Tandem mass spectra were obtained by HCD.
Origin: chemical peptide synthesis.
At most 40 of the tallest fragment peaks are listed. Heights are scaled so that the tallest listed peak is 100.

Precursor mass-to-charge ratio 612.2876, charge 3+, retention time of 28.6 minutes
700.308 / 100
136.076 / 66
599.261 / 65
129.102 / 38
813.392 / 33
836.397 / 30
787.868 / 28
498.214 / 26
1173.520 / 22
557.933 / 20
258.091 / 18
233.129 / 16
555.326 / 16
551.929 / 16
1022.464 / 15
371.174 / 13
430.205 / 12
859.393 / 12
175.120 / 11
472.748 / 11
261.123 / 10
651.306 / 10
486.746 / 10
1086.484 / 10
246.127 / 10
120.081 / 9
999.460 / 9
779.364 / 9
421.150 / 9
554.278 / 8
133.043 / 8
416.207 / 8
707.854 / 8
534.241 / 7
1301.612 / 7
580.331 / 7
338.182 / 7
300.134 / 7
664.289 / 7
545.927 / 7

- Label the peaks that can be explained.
  175.120	y1
338.182	y2
498.214	y3
599.261	y4
300.134	y4²⁺
700.308	y5
813.392	y6
999.460	y8
1086.484	y9
1173.520	y10
1301.612	y11
651.306	y11²⁺
707.854	y12²⁺
787.868	y13²⁺
557.933	y14³⁺
261.123	b2
421.150	b3
534.241	b4
836.397	b7
1022.464	b9
779.364	y13-NH3²⁺
233.129	a2
258.091	PC(+57.02) internal
371.174	PC(+57.02)L internal
133.043	immonium C(cam)
136.076	immonium Y

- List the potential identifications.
  YPC(+57.02)LKSSGELTTC(+57.02)YR
Certainty: almost certain
Close rivals: nothing close